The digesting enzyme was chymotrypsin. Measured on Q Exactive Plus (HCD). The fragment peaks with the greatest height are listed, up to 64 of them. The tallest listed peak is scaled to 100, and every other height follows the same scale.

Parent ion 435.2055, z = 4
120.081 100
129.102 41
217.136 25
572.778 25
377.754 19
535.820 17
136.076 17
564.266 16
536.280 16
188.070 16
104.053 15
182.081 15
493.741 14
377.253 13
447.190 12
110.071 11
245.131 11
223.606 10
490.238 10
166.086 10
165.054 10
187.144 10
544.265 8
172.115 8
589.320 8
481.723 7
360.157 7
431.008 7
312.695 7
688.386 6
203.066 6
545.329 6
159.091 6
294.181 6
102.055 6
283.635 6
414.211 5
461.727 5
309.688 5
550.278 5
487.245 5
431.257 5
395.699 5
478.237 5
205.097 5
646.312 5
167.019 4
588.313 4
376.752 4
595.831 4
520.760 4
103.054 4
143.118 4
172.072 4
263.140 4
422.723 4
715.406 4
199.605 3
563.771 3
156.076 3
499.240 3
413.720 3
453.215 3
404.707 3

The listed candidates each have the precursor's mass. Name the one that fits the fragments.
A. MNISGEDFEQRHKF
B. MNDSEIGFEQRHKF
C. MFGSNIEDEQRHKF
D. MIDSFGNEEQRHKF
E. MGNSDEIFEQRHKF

D. Totals of matched b and y ions: 4 for A, 4 for B, 4 for C, 10 for D and 4 for E.

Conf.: 99%
Assigned peaks: [(166.086, "y1"), (294.181, "y2"), (422.723, "y6^2"), (487.245, "y7^2"), (544.265, "y8^2"), (572.778, "y9^2"), (646.312, "y10^2"), (245.131, "b2"), (360.157, "b3"), (447.190, "b4"), (414.211, "y3-NH3"), (413.720, "y6-H2O^2"), (478.237, "y7-H2O^2"), (563.771, "y9-H2O^2"), (564.266, "y9-NH3^2"), (217.136, "a2"), (172.072, "GN internal"), (203.066, "DS internal"), (205.097, "FG internal"), (102.055, "imm E"), (104.053, "imm M"), (110.071, "imm H"), (120.081, "imm F")]